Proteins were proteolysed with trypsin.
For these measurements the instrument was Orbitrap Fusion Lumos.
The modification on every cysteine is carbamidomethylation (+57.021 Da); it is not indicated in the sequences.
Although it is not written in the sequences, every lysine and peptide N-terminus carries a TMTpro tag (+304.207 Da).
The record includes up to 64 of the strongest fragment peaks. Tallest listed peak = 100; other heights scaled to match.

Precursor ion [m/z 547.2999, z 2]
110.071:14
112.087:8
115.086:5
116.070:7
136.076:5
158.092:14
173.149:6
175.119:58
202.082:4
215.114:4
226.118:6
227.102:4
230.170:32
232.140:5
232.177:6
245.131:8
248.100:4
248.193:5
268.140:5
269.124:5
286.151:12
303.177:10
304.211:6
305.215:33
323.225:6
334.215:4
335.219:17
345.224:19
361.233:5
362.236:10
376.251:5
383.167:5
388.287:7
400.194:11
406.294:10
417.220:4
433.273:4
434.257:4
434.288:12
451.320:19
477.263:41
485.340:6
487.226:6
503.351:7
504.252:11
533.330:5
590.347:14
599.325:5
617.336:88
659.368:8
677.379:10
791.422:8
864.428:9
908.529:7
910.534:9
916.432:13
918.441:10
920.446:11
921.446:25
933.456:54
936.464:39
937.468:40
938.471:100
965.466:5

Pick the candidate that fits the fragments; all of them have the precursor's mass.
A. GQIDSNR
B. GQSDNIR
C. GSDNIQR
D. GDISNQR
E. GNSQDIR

Best fit: D

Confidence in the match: 0.99
Peak annotations: 112.09: imm. R-17; 158.09: y1-17; 175.12: y1; 286.15: y2-17; 303.18: y2; 305.22: cleaved tag; 362.24: b1; 400.19: y3-17; 417.22: y3; 477.26: b2; 487.23: y4-17; 504.25: y4; 590.35: b3; 599.33: y5-18; 617.34: y5; 659.37: b4-18; 677.38: b4; 791.42: b5